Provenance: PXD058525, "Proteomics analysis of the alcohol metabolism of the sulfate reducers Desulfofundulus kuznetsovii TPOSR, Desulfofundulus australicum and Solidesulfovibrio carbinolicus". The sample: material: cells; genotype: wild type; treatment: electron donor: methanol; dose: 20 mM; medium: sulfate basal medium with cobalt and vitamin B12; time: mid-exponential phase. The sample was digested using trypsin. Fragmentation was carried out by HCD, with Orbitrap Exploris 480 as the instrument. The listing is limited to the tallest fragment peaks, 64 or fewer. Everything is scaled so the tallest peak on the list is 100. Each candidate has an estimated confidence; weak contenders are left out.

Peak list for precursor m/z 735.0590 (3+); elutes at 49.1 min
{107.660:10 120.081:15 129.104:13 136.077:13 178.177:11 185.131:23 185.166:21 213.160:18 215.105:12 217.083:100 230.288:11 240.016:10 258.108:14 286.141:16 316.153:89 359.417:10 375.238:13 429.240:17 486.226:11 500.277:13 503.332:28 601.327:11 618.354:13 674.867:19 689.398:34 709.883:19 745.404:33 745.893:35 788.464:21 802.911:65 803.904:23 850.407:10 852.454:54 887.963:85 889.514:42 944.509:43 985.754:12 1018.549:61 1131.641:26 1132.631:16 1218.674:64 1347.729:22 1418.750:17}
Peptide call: TDVLAVDAAESLETVADKLSR 0.99
Modifications: none | Molecular formula: C93H159N25O36 | Calculated mass: 2202.1380 Da | Intensity explained: 82% | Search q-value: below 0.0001 | Precursor neutral mass: 2202.155 Da | Stretches of unproven order: T1-D2, L19-R21
Labelled peaks: 375.238: y3, 503.332: y4, 618.354: y5, 689.398: y6, 788.464: y7, 889.514: y8, 1018.549: y9, 1131.641: y10, 1218.674: y11, 1347.729: y12, 1418.750: y13, 709.883: y13++, 745.404: y14++, 802.911: y15++, 852.454: y16++, 887.963: y17++, 944.509: y18++, 217.083: b2, 316.153: b3, 429.240: b4, 500.277: b5, 601.327: y5-NH3, 185.131: int(LA), 185.166: int(VL-CO), 213.160: int(VL), 215.105: int(DV), 258.108: int(DAA), 286.141: int(AVD)